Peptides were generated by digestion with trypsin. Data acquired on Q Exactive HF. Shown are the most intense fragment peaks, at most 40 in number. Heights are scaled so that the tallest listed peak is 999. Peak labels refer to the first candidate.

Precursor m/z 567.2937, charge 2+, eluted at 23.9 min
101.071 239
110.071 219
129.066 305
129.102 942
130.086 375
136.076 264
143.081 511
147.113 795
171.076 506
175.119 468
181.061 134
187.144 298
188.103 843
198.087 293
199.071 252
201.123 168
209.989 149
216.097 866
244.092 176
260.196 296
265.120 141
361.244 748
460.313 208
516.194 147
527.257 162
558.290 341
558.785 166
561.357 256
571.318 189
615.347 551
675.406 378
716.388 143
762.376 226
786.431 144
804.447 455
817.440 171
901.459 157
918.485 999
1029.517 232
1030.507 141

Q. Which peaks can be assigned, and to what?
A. 175.12 (y1), 615.35 (y5), 716.39 (y6), 817.44 (y7), 918.49 (y8), 216.10 (b2), 901.46 (y8-NH3), 198.09 (b2-H2O), 199.07 (b2-NH3), 101.07 (a1), 188.10 (a2), 558.29 (parent-H2O++), 558.79 (parent-NH3++)

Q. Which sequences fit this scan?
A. QSTTTPETLR
ID confidence: firm, 99%
Other candidates: nothing close

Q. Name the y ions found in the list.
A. y1, y5, y6, y7 and y8.

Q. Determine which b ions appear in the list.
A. b2.